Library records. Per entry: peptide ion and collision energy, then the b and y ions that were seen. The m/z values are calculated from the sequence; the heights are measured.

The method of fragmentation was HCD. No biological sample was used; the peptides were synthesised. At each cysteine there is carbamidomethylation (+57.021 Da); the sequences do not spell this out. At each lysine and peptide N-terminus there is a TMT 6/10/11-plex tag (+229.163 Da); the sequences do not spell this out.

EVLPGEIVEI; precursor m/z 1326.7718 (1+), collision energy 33
MZ 359.21 INT 3000 = b1
MZ 458.28 INT 6899 = b2
MZ 571.37 INT 10000 = b3
MZ 668.42 INT 400 = b4
MZ 725.44 INT 700 = b5
MZ 756.41 INT 1500 = y7
MZ 854.48 INT 3701 = b6
MZ 869.50 INT 300 = y8
MZ 967.57 INT 2400 = b7
MZ 1066.63 INT 1400 = b8
MZ 1195.68 INT 1100 = b9

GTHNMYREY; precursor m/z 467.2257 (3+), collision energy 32
MZ 182.08 INT 1000 = y1
MZ 263.15 INT 5098 = b3 2+
MZ 287.19 INT 1200 = b1
MZ 311.12 INT 200 = y2
MZ 320.17 INT 8101 = b4 2+
MZ 385.69 INT 600 = b5 2+
MZ 388.24 INT 7900 = b2
MZ 467.22 INT 7402 = y3
MZ 506.72 INT 300 = y7 2+
MZ 525.30 INT 5801 = b3
MZ 630.29 INT 8901 = y4
MZ 639.34 INT 600 = b4
MZ 761.33 INT 8501 = y5
MZ 875.37 INT 10000 = y6

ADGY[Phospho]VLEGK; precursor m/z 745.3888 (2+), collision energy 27
MZ 301.21 INT 3101 = b1
MZ 376.28 INT 2300 = y1
MZ 416.23 INT 10000 = b2
MZ 433.30 INT 6401 = y2
MZ 473.26 INT 700 = b3
MZ 562.34 INT 1899 = y3
MZ 675.42 INT 1500 = y4
MZ 716.29 INT 1200 = b4
MZ 774.49 INT 1000 = y5
MZ 815.35 INT 1100 = b5
MZ 928.44 INT 900 = b6
MZ 1057.48 INT 2700 = b7
MZ 1074.54 INT 5000 = y7
MZ 1114.50 INT 700 = b8
MZ 1189.57 INT 900 = y8

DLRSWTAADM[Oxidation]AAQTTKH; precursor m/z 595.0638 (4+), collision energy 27
MZ 156.08 INT 10000 = y1
MZ 307.69 INT 1111 = y3 2+
MZ 345.20 INT 3333 = b1
MZ 358.22 INT 1111 = y4 2+
MZ 422.25 INT 1111 = y5 2+
MZ 440.23 INT 1111 = y10 3+
MZ 513.33 INT 2222 = y2
MZ 565.81 INT 1111 = b8 2+
MZ 614.38 INT 2222 = y3
MZ 623.32 INT 6665 = b9 2+
MZ 678.35 INT 2222 = y16 3+
MZ 696.84 INT 3333 = b10 2+
MZ 715.43 INT 3333 = y4
MZ 732.36 INT 5557 = b11 2+
MZ 741.39 INT 5557 = b16 3+
MZ 767.88 INT 3333 = b12 2+
MZ 831.91 INT 1111 = b13 2+
MZ 843.49 INT 1111 = y5

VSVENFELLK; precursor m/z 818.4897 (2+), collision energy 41
MZ 329.24 INT 7402 = b1
MZ 376.28 INT 10000 = y1
MZ 416.27 INT 8901 = b2
MZ 489.36 INT 5098 = y2
MZ 515.34 INT 3201 = b3
MZ 602.44 INT 3799 = y3
MZ 644.38 INT 5298 = b4
MZ 731.49 INT 2200 = y4
MZ 758.42 INT 5698 = b5
MZ 878.55 INT 1801 = y5
MZ 905.49 INT 3201 = b6
MZ 992.60 INT 1300 = y6
MZ 1034.54 INT 6602 = b7
MZ 1121.64 INT 1000 = y7
MZ 1147.62 INT 2100 = b8
MZ 1220.71 INT 500 = y8
MZ 1260.70 INT 700 = b9
MZ 1307.74 INT 1200 = y9

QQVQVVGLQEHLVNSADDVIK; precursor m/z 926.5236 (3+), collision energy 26
MZ 358.23 INT 1200 = b1
MZ 376.28 INT 6699 = y1
MZ 486.29 INT 1500 = b2
MZ 489.36 INT 2600 = y2
MZ 585.36 INT 1801 = b3
MZ 588.43 INT 2700 = y3
MZ 703.46 INT 2500 = y4
MZ 713.41 INT 3101 = b4
MZ 720.41 INT 1400 = y11 2+
MZ 738.41 INT 10000 = b11 2+
MZ 784.93 INT 300 = y12 2+
MZ 794.95 INT 5298 = b12 2+
MZ 812.48 INT 5098 = b5
MZ 818.48 INT 1700 = y5
MZ 844.49 INT 3401 = b13 2+
MZ 848.96 INT 200 = y13 2+
MZ 889.52 INT 1700 = y6
MZ 901.51 INT 1899 = b14 2+
MZ 905.50 INT 1100 = y14 2+
MZ 911.55 INT 4099 = b6
MZ 934.01 INT 400 = y15 2+

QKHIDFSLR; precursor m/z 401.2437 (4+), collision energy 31
MZ 120.08 INT 400 = immonium F
MZ 175.12 INT 900 = y1
MZ 284.85 INT 1000 = b3 3+
MZ 288.20 INT 300 = y2
MZ 322.55 INT 200 = b4 3+
MZ 358.25 INT 4500 = b2 2+
MZ 360.89 INT 3501 = b5 3+
MZ 375.24 INT 1200 = y3
MZ 409.91 INT 100 = b6 3+
MZ 426.78 INT 10000 = b3 2+
MZ 438.92 INT 100 = b7 3+
MZ 522.30 INT 3301 = y4
MZ 540.83 INT 800 = b5 2+
MZ 637.33 INT 3899 = y5
MZ 715.49 INT 100 = b2
MZ 750.41 INT 600 = y6

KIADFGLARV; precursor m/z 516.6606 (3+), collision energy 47
MZ 118.09 INT 200 = y1
MZ 274.19 INT 400 = y2
MZ 294.22 INT 2200 = b1 2+
MZ 345.22 INT 400 = y3
MZ 350.76 INT 900 = b2 2+
MZ 386.28 INT 900 = b3 2+
MZ 389.22 INT 200 = y7 2+
MZ 443.79 INT 10000 = b4 2+
MZ 458.31 INT 200 = y4
MZ 515.33 INT 700 = y5
MZ 517.33 INT 2300 = b5 2+
MZ 545.84 INT 6001 = b6 2+
MZ 587.43 INT 600 = b1
MZ 602.38 INT 600 = b7 2+
MZ 637.90 INT 300 = b8 2+
MZ 662.40 INT 3501 = y6
MZ 777.43 INT 400 = y7
MZ 848.46 INT 400 = y8
MZ 886.58 INT 300 = b4
MZ 961.55 INT 500 = y9
MZ 1090.67 INT 400 = b6

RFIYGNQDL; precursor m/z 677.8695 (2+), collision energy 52
MZ 132.10 INT 5569 = y1
MZ 247.13 INT 1140 = y2
MZ 386.27 INT 10000 = b1
MZ 405.25 INT 759 = b4 2+
MZ 433.76 INT 1013 = b5 2+
MZ 490.78 INT 1013 = b6 2+
MZ 533.34 INT 4051 = b2
MZ 646.42 INT 1646 = b3
MZ 809.49 INT 759 = b4
MZ 866.51 INT 1013 = b5
MZ 980.55 INT 759 = b6

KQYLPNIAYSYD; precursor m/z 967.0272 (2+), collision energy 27
MZ 297.11 INT 900 = y2
MZ 384.14 INT 400 = y3
MZ 547.20 INT 500 = y4
MZ 587.43 INT 300 = b1
MZ 601.87 INT 1899 = b6 2+
MZ 618.24 INT 200 = y5
MZ 658.41 INT 4600 = b7 2+
MZ 693.93 INT 10000 = b8 2+
MZ 715.49 INT 200 = b2
MZ 731.32 INT 100 = y6
MZ 775.46 INT 7598 = b9 2+
MZ 818.98 INT 5801 = b10 2+
MZ 878.55 INT 600 = b3
MZ 900.51 INT 1200 = b11 2+
MZ 942.42 INT 1400 = y8
MZ 991.63 INT 2900 = b4
MZ 1055.50 INT 100 = y9
MZ 1202.73 INT 300 = b6
MZ 1315.81 INT 500 = b7
MZ 1386.85 INT 600 = b8
MZ 1549.91 INT 200 = b9